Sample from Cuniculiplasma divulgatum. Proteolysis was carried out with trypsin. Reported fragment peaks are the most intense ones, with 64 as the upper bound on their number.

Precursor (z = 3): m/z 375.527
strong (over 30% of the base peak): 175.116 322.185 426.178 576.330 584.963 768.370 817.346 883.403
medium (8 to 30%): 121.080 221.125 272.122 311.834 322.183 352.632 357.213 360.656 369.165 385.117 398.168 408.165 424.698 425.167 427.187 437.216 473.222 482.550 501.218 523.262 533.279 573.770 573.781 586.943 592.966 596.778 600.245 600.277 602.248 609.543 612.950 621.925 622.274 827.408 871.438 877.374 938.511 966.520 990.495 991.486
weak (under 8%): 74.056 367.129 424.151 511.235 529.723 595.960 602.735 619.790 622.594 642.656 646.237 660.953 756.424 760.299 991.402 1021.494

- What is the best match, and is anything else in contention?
    LKDPAYDFR | confident, 99%

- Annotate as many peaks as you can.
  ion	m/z
y1	175.116
y2	322.185
b3	357.213
y3	437.216
y4	600.277
y6	768.370
y7	883.403

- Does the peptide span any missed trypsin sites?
  Yes: after K2 (1 in all).

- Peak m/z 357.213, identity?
  The signal at m/z 357.213 is annotated b3: the first 3 residues (LKD), charge 1+.

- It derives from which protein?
  FeS assembly protein SufD (CPM_0642, A0A1N5TRT7), residues 12 to 20.